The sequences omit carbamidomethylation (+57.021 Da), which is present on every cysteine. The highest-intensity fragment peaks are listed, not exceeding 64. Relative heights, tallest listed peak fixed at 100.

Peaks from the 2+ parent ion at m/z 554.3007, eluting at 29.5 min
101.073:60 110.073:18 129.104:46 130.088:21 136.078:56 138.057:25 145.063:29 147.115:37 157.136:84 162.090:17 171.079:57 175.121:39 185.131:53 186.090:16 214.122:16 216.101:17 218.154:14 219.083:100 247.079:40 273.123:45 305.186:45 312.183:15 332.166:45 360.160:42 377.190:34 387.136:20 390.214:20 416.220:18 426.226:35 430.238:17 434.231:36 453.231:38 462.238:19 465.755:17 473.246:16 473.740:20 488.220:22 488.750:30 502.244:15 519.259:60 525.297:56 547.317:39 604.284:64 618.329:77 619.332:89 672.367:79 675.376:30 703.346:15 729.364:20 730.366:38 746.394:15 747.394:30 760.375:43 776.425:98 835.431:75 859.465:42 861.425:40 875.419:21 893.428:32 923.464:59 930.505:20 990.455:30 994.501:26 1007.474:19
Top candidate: LAM[Oxidation]TQIEGTK
Probability correct: 90%
PTMs: oxidation on M3; Chemical formula: C46H82N12O17S; Source protein: Pyruvate kinase (pyk, A0A2R8A0K1); Order taken from the database: G8-T9
What each peak is: 101.073 [imm. Q], 129.104 [y1-H2O+], 130.088 [y1-NH3+], 147.115 [y1+], 157.136 [a2+], 185.131 [b2+], 305.186 [y3+], 332.166 [b3+], 416.220 [y4-H2O+], 430.238 [y8-CH4SO++], 434.231 [y4+], 453.231 [y8-H2O++], 462.238 [y8++], 488.750 [y9-H2O++], 547.317 [y5+], 675.376 [y6+], 776.425 [y7+], 859.465 [y8-CH4SO+], 923.464 [y8+], 930.505 [y9-CH4SO+], 994.501 [y9+]
Probable second peptide in the scan: SGQYFVNHR, 2+, precursor 554.28. Ions: 145.063 [b2+], 175.121 [y1+], 273.123 [b3+], 312.183 [y2+], 426.226 [y3+], 525.297 [y4+], 672.367 [y5+], 835.431 [y6+]

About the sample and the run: Experimental condition: material: bacterial cells; medium: meat simulation medium; time: exponential growth phase. Digestion: trypsin. Fragmentation by HCD; spectra measured on Q Exactive HF-X.